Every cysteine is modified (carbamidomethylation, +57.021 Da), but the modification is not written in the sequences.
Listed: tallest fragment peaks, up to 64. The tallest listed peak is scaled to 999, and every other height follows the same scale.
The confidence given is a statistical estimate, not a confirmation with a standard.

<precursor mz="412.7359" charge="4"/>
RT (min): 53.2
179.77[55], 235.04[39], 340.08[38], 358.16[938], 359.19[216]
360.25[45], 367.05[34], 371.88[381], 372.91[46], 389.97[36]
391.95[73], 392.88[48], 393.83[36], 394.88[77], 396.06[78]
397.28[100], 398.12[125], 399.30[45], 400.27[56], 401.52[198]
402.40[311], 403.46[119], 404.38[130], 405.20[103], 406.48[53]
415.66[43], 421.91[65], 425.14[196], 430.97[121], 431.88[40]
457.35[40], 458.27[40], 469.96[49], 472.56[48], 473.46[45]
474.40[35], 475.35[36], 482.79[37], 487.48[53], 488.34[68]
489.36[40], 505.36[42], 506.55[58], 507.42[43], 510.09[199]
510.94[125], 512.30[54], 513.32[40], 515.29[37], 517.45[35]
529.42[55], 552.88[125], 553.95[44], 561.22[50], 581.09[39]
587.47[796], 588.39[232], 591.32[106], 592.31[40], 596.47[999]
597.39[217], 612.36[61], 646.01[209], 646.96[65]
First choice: SKLDFLRPFSVPNK
ID confidence: secure
Explained intensity: 50% | Bonds covered: 6 of 13 | Organism: Mus musculus | Measured neutral mass: 1646.914 Da | Residues whose order the peaks leave open: S1-D4, L6-R7, P8-F9, P12-K14
Ions assigned:
m/z 358.16: y3
m/z 359.19: y3 13C
m/z 398.12: b10^3+
m/z 402.40: y10^3+
m/z 430.97: b7^2+
m/z 457.35: y4
m/z 552.88: b9^2+
m/z 587.47: b10-18^2+
m/z 591.32: b5
m/z 592.31: b5 13C
m/z 596.47: b10^2+
m/z 646.01: b11^2+

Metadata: Sample: Mus musculus. Cleavage enzyme: trypsin. MS/MS acquired on Orbitrap Fusion ETD. Fragment masses are of low resolution, good to about 0.5 m/z.